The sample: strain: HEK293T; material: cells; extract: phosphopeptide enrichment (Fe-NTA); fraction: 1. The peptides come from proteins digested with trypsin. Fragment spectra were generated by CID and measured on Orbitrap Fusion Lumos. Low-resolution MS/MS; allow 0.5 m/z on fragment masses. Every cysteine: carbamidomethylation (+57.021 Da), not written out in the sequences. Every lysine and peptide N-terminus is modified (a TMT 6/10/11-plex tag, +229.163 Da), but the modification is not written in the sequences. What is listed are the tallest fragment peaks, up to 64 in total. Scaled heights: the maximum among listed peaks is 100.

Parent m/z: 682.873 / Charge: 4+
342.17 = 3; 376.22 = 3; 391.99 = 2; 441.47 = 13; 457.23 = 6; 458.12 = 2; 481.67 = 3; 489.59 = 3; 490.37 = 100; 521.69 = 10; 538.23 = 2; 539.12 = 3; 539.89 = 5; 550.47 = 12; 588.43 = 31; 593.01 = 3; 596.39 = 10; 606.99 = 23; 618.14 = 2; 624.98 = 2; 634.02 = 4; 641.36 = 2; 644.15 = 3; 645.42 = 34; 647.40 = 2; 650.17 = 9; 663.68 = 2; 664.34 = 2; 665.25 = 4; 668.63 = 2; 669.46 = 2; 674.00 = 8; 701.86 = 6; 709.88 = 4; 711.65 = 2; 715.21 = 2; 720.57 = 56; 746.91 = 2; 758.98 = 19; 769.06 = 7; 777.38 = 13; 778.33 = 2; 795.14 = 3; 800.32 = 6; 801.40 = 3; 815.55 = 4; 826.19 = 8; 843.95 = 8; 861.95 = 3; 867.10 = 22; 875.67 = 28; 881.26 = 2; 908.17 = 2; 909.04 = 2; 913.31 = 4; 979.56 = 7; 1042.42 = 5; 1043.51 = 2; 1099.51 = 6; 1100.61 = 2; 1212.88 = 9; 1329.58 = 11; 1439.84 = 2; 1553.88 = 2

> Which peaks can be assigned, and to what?
* 376.22 = y1+ +K
* 979.56 = y6+
* 490.37 = y6++
* 588.43 = y8++ +PV
* 645.42 = y9++ +N
* 701.86 = y10++ +L
* 758.98 = y11++ +N
* 815.55 = y12++ +I
* 843.95 = y13++ +G
* 800.32 = b6+
* 1042.42 = b8+ +LE
* 521.69 = b8++
* 550.47 = b9++ +G
* 1212.88 = b10+ +I
* 606.99 = b10++
* 1439.84 = b12+ +NL
* 720.57 = b12++
* 1553.88 = b13+ +N
* 777.38 = b13++
* 826.19 = b14++ +P
* 875.67 = b15++ +V
* 441.47 = y6-H3PO4++
* 596.39 = y9-H3PO4++
* 709.88 = y11-H3PO4++
* 795.14 = y13-H3PO4++
* 801.40 = b6+ isotope
* 1043.51 = b8+ isotope

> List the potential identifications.
LLGESALEGINLNPVPS[+79.9663]PNQK
Confidence in the match: 0.99

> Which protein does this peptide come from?
DNA cross-link repair 1A protein (DCLRE1A, Q6PJP8), residues 574 to 594.

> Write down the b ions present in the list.
b6, b8, b9, b10, b12, b13, b14 and b15.